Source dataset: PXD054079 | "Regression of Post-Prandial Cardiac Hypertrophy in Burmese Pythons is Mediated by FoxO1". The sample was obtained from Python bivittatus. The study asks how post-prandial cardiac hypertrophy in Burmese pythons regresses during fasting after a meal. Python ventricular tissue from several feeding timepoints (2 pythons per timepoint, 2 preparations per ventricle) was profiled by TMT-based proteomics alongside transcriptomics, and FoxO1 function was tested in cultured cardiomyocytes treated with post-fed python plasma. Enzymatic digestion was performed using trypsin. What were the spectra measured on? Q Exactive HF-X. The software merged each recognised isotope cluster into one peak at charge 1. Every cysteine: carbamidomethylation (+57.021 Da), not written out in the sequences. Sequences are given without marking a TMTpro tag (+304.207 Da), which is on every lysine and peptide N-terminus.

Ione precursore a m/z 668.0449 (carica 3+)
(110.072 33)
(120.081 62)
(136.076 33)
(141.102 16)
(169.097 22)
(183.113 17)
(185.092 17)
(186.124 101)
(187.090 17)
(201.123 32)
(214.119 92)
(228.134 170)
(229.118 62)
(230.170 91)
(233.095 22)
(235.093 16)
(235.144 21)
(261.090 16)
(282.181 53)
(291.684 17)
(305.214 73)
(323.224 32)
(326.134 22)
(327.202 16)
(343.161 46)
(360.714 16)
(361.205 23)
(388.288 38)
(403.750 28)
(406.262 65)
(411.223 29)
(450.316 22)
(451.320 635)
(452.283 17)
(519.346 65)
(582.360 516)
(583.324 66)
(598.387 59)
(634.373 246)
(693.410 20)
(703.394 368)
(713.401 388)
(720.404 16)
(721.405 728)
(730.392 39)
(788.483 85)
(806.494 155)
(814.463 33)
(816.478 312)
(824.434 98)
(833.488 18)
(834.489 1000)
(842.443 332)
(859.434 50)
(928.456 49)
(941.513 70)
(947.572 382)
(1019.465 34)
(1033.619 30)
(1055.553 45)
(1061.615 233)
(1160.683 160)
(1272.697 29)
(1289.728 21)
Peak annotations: internal-SI-H2O (183.113), internal-NV-CO (186.124), internal-SI (201.123), internal-NV (214.119), internal-LN (228.134), internal-LD (229.118), internal-EM-CO (233.095), internal-EM (261.090), y_2++ (291.684), cleaved tag (305.214), internal-LNV (327.202), internal-NVE (343.161), b_1 (406.262), y_1 (451.320), b_2 (519.346), y_2 (582.360), b_3 (634.373), a_4 (693.410), b_4-H2O (703.394), y_3 (713.401), b_4 (721.405), a_5 (806.494), b_5-H2O (816.478), y_4-H2O (824.434), b_5 (834.489), y_4 (842.443), y_5 (941.513), b_6 (947.572), a_7 (1033.619), y_6 (1055.553), b_7 (1061.615), b_8 (1160.683), b_9-NH3 (1272.697), b_9 (1289.728)
Interpretation: TLDSILNVEMMK
Estimated probability: 99%
Molecular formula: C75[13C]14H154N16[15N]4O26S2 | Mass error: -0.3 ppm | Explained intensity: 86% | Bond coverage: 11 of 11 | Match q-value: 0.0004 | Protein: ATP synthase mitochondrial F1 complex assembly factor 1 (ATPAF1, A0A9F2R4A2) | Position in protein: 187-198 | Precursor neutral mass: 2001.113 Da | Residues the ladder does not order: none